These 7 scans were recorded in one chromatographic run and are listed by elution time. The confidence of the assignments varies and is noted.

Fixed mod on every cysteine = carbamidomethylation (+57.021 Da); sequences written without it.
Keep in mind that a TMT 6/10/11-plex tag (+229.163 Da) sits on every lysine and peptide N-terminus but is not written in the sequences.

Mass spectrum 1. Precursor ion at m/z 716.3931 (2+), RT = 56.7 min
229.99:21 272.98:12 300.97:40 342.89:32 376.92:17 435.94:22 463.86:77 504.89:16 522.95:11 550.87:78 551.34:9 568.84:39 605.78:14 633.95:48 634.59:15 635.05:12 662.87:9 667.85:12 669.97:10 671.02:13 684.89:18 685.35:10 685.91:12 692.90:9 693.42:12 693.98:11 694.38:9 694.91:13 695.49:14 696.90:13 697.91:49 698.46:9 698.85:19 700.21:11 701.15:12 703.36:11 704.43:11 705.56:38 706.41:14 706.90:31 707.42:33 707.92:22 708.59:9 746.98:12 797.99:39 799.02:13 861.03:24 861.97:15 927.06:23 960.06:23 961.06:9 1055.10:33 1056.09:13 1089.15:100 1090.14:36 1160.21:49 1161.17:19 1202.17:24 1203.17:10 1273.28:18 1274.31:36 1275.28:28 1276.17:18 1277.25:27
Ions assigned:
* 342.89 = y3 +APR
* 684.89 = y6 +NVQ[+0.9840]
* 797.99 = y7 +L
* 927.06 = y8 +E
* 463.86 = y8²⁺
* 1055.10 = y9 +Q
* 376.92 = b1 +F
* 504.89 = b2 +Q
* 633.95 = b3 +E
* 746.98 = b4 +L
* 861.03 = b5 +N
* 960.06 = b6 +V
* 1089.15 = b7 +Q[+0.9840]
* 1160.21 = b8 +A
* 707.42 = parent-H2O²⁺
* 799.02 = y7+i
* 861.97 = b5+i
* 961.06 = b6+i
* 1056.09 = y9+i
* 1090.14 = b7+i
* 1161.17 = b8+i
Candidates:
1. FQELNVQ[+0.9840]APR [fair]
2. FQELN[+0.9840]VQAPR [speculative]

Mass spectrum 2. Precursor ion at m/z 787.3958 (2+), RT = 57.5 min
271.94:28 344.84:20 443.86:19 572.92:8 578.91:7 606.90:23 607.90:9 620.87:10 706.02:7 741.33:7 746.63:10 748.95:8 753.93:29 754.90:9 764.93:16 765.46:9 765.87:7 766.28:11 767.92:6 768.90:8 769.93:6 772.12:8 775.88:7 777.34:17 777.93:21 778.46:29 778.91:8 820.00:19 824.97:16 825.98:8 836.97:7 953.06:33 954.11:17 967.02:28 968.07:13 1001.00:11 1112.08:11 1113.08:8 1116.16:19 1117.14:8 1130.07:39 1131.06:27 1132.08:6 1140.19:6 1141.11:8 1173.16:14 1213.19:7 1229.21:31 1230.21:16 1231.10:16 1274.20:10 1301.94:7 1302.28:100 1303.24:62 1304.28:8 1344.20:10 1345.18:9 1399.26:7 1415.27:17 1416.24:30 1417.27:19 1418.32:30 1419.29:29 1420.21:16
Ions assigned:
* 620.87 = y5
* 748.95 = y6 +Q
* 820.00 = y7 +A
* 967.02 = y8 +F
* 1130.07 = y9 +Y
* 1229.21 = y10 +V
* 344.84 = b1 +N[+0.9840]
* 443.86 = b2 +V
* 606.90 = b3 +Y
* 753.93 = b4 +F
* 824.97 = b5 +A
* 953.06 = b6 +Q
* 1116.16 = b7 +Y
* 1173.16 = b8 +G
* 1302.28 = b9 +E
* 1399.26 = b10 +P
* 578.91 = a3
* 1274.20 = a9
* 777.93 = parent-H2O²⁺
* 607.90 = b3+i
* 754.90 = b4+i
* 825.98 = b5+i
* 954.11 = b6+i
* 968.07 = y8+i
* 1117.14 = b7+i
* 1131.06 = y9+i
* 1230.21 = y10+i
* 1303.24 = b9+i
Candidates:
1. N[+0.9840]VYFAQYGEPR [firm]
Modifications: deamidation on N1
Precursor error: -0.3 ppm
Bonds covered: 10 of 10

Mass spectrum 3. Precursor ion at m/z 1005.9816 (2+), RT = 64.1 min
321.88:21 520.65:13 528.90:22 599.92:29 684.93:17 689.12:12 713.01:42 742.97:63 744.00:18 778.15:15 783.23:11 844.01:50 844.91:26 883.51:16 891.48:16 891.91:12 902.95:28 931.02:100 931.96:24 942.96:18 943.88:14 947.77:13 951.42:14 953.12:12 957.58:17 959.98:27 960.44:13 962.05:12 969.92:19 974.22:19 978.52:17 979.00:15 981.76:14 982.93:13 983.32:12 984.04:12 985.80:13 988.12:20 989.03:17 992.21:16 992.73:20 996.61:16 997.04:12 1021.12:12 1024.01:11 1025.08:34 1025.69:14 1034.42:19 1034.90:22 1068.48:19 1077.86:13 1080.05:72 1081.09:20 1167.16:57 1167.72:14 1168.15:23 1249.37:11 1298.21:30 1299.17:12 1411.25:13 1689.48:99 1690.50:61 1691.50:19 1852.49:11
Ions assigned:
* 321.88 = y2 +FR
* 983.32 = y8
* 1080.05 = y9 +P
* 1167.16 = y10 +S
* 1298.21 = y11 +M
* 1411.25 = y12 +L
* 528.90 = b4
* 599.92 = b5 +A
* 713.01 = b6 +L
* 844.01 = b7 +M
* 931.02 = b8 +S
* 1689.48 = b15
* 684.93 = a6
* 996.61 = parent-H2O²⁺
* 844.91 = b7+i
* 931.96 = b8+i
* 1081.09 = y9+i
* 1299.17 = y11+i
* 1690.50 = b15+i
Candidates:
1. GGGQALMSPGSCLEDFR [fair]

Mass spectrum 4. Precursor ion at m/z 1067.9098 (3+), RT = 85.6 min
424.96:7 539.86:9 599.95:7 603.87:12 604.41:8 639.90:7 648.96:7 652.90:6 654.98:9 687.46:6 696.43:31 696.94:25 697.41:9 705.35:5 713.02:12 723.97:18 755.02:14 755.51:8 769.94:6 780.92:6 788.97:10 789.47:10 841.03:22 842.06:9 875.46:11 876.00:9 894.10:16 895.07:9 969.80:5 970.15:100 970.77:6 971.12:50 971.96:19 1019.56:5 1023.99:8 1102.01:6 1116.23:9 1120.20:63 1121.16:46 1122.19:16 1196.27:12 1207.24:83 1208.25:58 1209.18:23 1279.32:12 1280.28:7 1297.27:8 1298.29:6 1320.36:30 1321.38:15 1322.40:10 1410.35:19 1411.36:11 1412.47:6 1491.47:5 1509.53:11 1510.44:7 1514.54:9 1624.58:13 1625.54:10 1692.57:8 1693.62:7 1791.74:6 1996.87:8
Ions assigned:
* 424.96 = y3 +HIR
* 539.86 = y4 +D
* 652.90 = y5 +I
* 723.97 = y6 +A
* 894.10 = y8 +GL
* 1120.20 = y10 +PE
* 1207.24 = y11 +S
* 603.87 = y11²⁺
* 1320.36 = y12 +I
* 788.97 = y15²⁺ +SGL
* 1692.57 = y16 +N[+0.9840]
* 1791.74 = y17 +V
* 1116.23 = y21²⁺
* 599.95 = b4
* 713.02 = b5 +L
* 841.03 = b7 +GA
* 970.15 = b8 +E
* 1196.27 = b10 +PE
* 1297.27 = b11 +T
* 648.96 = b11²⁺
* 1410.35 = b12 +I
* 1509.53 = b13 +V
* 755.02 = b13²⁺
* 1624.58 = b14 +N[+0.9840]
* 1514.54 = b28²⁺
* 1279.32 = b11-H2O
* 1491.47 = b13-H2O
* 842.06 = b7+i
* 895.07 = y8+i
* 1121.16 = y10+i
* 1208.25 = y11+i
* 1280.28 = b11-H2O+i
* 1298.29 = b11+i
* 1321.38 = y12+i
* 1411.36 = b12+i
* 1510.44 = b13+i
* 1625.54 = b14+i
* 1693.62 = y16+i
Candidates:
1. AGLELGAEPETIVN[+0.9840]SGLISPEGLAIDHIR [good]
Modifications: deamidation on N14
Precursor error: -1.7 ppm
Bonds covered: 18 of 28

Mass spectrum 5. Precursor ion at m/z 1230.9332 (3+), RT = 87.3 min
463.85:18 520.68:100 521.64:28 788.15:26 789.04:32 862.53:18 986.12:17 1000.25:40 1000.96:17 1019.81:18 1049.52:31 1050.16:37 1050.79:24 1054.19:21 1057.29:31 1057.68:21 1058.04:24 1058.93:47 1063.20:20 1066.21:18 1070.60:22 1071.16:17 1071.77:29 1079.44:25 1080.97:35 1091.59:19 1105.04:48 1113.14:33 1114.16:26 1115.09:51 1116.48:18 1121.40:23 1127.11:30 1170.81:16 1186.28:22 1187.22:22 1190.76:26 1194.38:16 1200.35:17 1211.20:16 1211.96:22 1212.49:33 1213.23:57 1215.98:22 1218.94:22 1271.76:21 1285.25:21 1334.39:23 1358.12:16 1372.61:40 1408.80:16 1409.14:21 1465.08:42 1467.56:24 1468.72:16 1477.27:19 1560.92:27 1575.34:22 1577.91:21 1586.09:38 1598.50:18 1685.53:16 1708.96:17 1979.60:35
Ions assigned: none
Candidates: no confident match

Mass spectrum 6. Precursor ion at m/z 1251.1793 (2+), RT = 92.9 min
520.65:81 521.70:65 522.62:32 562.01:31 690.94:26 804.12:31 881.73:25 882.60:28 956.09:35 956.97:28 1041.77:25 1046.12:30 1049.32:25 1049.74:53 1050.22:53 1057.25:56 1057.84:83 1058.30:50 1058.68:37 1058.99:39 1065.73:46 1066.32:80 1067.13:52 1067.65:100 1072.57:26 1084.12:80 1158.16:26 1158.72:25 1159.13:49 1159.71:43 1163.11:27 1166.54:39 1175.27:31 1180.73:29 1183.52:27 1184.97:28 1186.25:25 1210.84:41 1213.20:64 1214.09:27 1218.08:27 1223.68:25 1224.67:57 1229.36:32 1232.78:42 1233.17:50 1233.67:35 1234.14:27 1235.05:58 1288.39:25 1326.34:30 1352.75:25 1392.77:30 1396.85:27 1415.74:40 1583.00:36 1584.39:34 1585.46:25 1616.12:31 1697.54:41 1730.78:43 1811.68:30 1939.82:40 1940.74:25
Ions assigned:
* 562.01 = y3 +SVK
* 690.94 = y4 +Q[+0.9840]
* 804.12 = y5 +I
* 1175.27 = y8 +Q[+0.9840]EL
* 1288.39 = y9 +L
* 1730.78 = y13
* 956.09 = b7
* 1084.12 = b8 +Q
* 1213.20 = b9 +E
* 1326.34 = b10 +L
* 1584.39 = b12 +Q[+0.9840]E
* 1697.54 = b13 +L
* 1939.82 = b15 +IQ[+0.9840]
* 1066.32 = b8-H2O
* 1067.13 = b8-H2O+i
* 1214.09 = b9+i
* 1585.46 = b12+i
* 1940.74 = b15+i
Candidates:
1. GQVEQANQELQ[+0.9840]ELIQ[+0.9840]SVK [good]
Modifications: deamidation on Q11 and deamidation on Q15
Precursor error: +0.6 ppm
Bonds covered: 9 of 17

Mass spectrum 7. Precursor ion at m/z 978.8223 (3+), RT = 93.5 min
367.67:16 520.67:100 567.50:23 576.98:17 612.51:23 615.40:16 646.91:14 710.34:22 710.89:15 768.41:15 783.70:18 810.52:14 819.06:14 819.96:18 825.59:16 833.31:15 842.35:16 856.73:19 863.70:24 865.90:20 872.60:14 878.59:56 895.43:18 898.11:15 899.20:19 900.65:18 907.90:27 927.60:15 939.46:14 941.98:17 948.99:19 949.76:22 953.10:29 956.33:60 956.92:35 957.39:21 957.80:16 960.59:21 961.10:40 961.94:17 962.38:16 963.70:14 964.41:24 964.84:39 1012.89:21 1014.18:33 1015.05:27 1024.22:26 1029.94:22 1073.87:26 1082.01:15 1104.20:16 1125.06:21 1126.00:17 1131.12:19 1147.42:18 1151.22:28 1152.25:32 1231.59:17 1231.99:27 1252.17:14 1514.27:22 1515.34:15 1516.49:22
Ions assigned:
* 899.20 = y9
* 1014.18 = y10 +D
* 1151.22 = y11 +H
* 710.89 = y14²⁺ +GIV
* 768.41 = y15²⁺ +N[+0.9840]
* 576.98 = b3 +EAF
* 865.90 = b5 +CE
* 953.10 = b6 +S
* 1082.01 = b7 +E
* 1514.27 = b11
* 961.10 = b15²⁺
* 1125.06 = b18²⁺ +DVD
* 1231.59 = b20²⁺ +VL
* 1015.05 = y10+i
* 1515.34 = b11+i
Candidates:
1. EAFCESEFAVN[+0.9840]GIVHDVDVLGAGIR [speculative]

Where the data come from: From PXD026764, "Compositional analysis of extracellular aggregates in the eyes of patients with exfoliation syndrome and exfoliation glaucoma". Taxonomy: Homo sapiens. Lens capsule and aqueous humor from cataract surgery patients with exfoliation syndrome or exfoliation glaucoma were compared with cataract controls using TMT proteomics. The aim was to define the composition of exfoliation material and find biomarkers. Capsules decellularized, lysed in SDS, S-trap trypsin digestion, TMT 11-plex labeling, pH 9 reversed-phase step elution by ACN percentage, then low-pH C18 nanoLC on Orbitrap Fusion with MS3 reporter detection. Recorded for this sample: material: lens capsule; fraction: 21% acetonitrile elution step. Digestion was done with trypsin. The fragmentation method was CID, and the measurements were made on Orbitrap Fusion. Fragments were measured at unit resolution, so match them within 0.5 m/z.